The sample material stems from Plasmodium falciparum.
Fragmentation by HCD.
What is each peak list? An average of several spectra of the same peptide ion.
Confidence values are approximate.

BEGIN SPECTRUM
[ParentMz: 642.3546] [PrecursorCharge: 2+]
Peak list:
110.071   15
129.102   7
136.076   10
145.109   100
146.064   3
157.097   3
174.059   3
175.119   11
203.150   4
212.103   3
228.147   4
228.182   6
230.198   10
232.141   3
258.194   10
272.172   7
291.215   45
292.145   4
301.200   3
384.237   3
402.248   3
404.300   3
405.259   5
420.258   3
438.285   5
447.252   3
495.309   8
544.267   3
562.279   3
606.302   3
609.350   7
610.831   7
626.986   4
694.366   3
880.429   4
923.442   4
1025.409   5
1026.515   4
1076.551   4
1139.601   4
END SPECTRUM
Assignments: {"whole tag": 145.109, "y1": 291.215, "b1": 258.194, "a1": 230.198, "y3": 495.309, "y4": 609.350, "y2": 438.285, "y8": 1026.515, "b4": 562.279, "b4-H2O": 544.267, "a3": 447.252}
Leading candidate: (+144.10)-IGC(+57.02)SINGFK(+144.10)
Confidence: confident, 98%
Intensity explained: 58%
Bonds covered: 6 of 8
Organism: Plasmodium falciparum
Residues the ladder does not order: G2-S4